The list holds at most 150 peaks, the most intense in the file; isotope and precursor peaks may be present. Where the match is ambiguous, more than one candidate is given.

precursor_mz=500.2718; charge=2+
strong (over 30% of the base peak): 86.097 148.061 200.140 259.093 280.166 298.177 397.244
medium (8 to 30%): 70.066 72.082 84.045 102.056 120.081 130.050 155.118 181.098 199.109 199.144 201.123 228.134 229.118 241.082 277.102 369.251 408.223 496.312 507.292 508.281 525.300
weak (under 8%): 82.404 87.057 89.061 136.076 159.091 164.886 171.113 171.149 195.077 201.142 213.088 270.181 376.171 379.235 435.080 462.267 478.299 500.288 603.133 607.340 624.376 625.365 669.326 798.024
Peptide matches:
1) [Carbamidomethyl]-GLPTVVVEE [0.55]
2) anything else [0.45]
Neutral mass: 998.529 Da
Marked peaks: immonium P (70.066) | immonium V (72.082) | immonium E-H2O (84.045) | immonium L/I (86.097) | a1 (87.057) | immonium E (102.056) | y1-H2O (130.050) | y1 (148.061) | internal-PT-CO (171.113) | internal-VV-CO (171.149) | internal-PT-H2O (181.098) | internal-PT (199.109) | internal-VV (199.144) | a2 (200.140) | internal-TV (201.123) | a2 13C (201.142) | b2 (228.134) | internal-VE (229.118) | y2-H2O (259.093) | y2 (277.102) | internal-PTV-H2O (280.166) | internal-PTV (298.177) | y3 (376.171) | internal-PTVV (397.244) | b4-H2O (408.223) | internal-PTVVV (496.312) | b5-H2O (507.292) | b5 (525.300) | b6 (624.376)

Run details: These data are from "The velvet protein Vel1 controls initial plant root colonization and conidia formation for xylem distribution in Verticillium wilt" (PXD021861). Taxonomy: Verticillium dahliae JR2. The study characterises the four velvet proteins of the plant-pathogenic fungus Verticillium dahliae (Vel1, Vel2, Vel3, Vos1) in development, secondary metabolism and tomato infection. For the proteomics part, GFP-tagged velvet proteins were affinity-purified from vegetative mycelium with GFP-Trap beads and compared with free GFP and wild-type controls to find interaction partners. Recorded for this sample: strain: JR2; material: mycelium; medium: potato dextrose medium; time: 72 h growth; extract: GFP-Trap affinity pull-down. Digest: trypsin. Instrument used: Q Exactive HF. Fragments with a clear isotope pattern were recalculated as singly charged ions.